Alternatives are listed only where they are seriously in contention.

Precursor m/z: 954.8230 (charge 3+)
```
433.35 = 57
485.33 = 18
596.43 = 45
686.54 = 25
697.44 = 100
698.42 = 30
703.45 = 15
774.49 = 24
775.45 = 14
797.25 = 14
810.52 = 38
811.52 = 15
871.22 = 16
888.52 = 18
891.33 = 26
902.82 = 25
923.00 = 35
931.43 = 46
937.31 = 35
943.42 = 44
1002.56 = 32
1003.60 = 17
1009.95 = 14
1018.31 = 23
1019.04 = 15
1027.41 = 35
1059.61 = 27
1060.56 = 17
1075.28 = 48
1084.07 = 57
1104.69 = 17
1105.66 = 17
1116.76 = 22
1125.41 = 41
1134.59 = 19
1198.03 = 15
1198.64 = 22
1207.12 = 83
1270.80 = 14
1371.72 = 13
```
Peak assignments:
433.35: y2
485.33: b3
596.43: y3
686.54: b12++
697.44: y4
698.42: y4 isotope
703.45: b5
774.49: b6
775.45: b6 isotope
797.25: y12++
810.52: y5
811.52: y5 isotope
871.22: b16-H2O++
888.52: b7
902.82: y14++
931.43: y15++
1002.56: b8
1003.60: b8 isotope
1018.31: b18-H2O++
1027.41: b18++
1059.61: b9
1060.56: b9 isotope
1104.69: y7
1270.80: b11
1371.72: b12
Suggested sequence: [+229.1629]-GVVSMANNGPNTN[+0.9840]GSQFFITYGK[+229.1629] - 0.75 or [+229.1629]-GVVSMANNGPNTNGSQ[+0.9840]FFITYGK[+229.1629] - 0.05 or [+229.1629]-GVVSMANN[+0.9840]GPNTNGSQFFITYGK[+229.1629] - 0.05
The doubt is over which residue is modified.
Protein match: Peptidyl-prolyl cis-trans isomerase-like 3 (PPIL3, Q9H2H8); Protein positions: 85-107; Species: Homo sapiens; Observed mass: 2861.447 Da

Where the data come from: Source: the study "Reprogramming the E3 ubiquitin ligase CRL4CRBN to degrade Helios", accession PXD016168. Source organism: Homo sapiens. enzyme=trypsin. Acquired on Orbitrap Fusion Lumos with CID. Expect fragment mass errors of up to 0.5 m/z.